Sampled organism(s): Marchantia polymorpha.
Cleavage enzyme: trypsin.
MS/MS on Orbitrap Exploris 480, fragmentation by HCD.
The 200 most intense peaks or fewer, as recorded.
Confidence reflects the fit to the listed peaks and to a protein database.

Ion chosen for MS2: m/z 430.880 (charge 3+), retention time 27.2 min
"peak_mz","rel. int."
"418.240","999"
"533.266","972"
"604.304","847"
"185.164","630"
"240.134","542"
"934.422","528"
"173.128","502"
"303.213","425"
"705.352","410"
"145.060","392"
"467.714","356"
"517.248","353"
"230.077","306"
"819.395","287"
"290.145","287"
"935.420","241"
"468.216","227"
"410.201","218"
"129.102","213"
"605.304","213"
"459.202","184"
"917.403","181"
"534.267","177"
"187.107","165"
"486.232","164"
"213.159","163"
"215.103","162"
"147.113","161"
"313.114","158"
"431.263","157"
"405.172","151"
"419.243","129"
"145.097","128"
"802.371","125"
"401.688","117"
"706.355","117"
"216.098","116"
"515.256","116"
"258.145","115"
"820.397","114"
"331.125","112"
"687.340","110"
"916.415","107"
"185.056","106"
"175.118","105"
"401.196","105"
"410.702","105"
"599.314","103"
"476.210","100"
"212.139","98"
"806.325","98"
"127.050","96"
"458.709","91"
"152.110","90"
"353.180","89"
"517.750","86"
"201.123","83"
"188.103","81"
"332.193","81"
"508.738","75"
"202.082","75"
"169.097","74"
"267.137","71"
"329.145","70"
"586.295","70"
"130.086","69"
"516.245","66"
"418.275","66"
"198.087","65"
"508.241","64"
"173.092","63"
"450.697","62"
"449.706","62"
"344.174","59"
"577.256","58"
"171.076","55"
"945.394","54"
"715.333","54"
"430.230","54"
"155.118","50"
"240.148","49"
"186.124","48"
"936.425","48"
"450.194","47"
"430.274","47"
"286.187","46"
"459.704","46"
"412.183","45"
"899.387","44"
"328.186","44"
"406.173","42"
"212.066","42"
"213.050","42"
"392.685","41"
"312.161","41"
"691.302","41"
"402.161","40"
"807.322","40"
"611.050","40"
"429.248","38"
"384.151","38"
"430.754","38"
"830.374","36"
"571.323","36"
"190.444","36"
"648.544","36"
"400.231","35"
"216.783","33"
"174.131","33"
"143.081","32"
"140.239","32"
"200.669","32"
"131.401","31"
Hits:
1. AVASEGATN[Deamidated]DAKR: leaning
2. AVSAEGATN[Deamidated]DAKR: doubtful
The order of two neighbouring residues is in doubt.
Fragment ions under the best match: 604.304 -> y5; 303.213 -> y2; 705.352 -> y6; 605.304 -> y5 13C; 706.355 -> y6 13C; 175.118 -> y1; 152.110 -> y2²⁺; 353.180 -> y6²⁺; 586.295 -> y5-H2O; 516.245 -> y10-H2O²⁺; 344.174 -> y6-H2O²⁺; 286.187 -> y2-NH3